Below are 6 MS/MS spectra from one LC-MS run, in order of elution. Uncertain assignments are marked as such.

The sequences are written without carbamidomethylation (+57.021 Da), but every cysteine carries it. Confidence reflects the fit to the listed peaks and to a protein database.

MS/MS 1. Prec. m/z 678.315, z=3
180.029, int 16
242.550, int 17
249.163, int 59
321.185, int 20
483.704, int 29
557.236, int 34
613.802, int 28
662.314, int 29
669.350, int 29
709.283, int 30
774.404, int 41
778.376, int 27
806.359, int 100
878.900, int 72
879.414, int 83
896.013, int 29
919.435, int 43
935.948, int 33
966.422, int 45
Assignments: -
First choice: no reliable match

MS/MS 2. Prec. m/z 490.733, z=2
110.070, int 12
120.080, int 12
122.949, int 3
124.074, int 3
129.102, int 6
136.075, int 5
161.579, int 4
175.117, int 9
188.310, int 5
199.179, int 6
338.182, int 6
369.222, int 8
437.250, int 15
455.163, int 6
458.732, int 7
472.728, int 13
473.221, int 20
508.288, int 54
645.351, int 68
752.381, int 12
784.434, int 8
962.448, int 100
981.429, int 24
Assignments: -
First choice: not identified

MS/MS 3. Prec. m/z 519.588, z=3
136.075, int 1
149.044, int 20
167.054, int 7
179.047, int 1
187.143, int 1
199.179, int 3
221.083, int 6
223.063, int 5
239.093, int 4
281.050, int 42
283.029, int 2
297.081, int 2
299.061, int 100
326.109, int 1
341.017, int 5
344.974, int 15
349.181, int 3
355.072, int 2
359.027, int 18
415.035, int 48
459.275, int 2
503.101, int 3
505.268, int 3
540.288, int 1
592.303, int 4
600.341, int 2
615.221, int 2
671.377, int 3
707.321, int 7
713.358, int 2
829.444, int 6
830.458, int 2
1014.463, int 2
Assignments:
y5: 600.341
y6 +A: 671.377
y8 +SA: 829.444
b5: 615.221
First choice: CTTDHISAAGPWLK - 0.65

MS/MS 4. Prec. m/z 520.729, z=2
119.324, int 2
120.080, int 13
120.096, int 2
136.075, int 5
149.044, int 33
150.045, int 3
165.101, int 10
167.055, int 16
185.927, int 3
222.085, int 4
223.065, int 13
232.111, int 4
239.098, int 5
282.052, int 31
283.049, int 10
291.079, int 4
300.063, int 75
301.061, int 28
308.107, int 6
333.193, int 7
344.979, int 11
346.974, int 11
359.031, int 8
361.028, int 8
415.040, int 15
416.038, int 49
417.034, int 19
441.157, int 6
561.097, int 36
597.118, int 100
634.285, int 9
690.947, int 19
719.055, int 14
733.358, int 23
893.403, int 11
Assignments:
y2 +WK: 333.193
y5 +DGE: 634.285
y6 +V: 733.358
b2 +FC: 308.107
Imm-F: 120.080
First choice: FCVDGEWK - 0.60

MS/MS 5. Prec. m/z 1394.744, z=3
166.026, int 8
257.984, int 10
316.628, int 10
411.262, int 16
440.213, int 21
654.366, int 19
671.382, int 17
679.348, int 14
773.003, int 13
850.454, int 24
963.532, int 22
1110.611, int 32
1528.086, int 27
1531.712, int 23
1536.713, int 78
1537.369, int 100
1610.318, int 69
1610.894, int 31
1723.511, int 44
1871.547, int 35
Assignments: -
First choice: unidentified

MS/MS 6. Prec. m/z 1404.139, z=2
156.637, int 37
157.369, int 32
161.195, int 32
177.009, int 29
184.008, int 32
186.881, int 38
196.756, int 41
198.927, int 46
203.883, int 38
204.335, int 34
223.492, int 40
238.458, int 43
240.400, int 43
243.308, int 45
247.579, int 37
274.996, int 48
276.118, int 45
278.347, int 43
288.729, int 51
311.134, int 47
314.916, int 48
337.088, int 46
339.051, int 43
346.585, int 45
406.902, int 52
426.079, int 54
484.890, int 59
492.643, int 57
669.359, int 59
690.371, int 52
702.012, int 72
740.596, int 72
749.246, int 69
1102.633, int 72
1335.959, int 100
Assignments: -
First choice: no confident match

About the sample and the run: The sample comes from Drosophila melanogaster. Affinity purification coupled to mass spectrometry was used to identify proteins associated with four Polycomb Response Element DNA-binding factors (Combgap, Psq, Zeste and Adf1) in Drosophila. Nuclear extracts from S2 cells were immunoprecipitated with polyclonal antibodies against each factor or with non-immune rabbit IgG as a control, each in triplicate. Sample details: strain: S2 cells; material: nuclear extract; extract: immunoprecipitation eluate. Digestion of the proteins employed trypsin. The mass spectrometer used for acquisition was Orbitrap Fusion Lumos.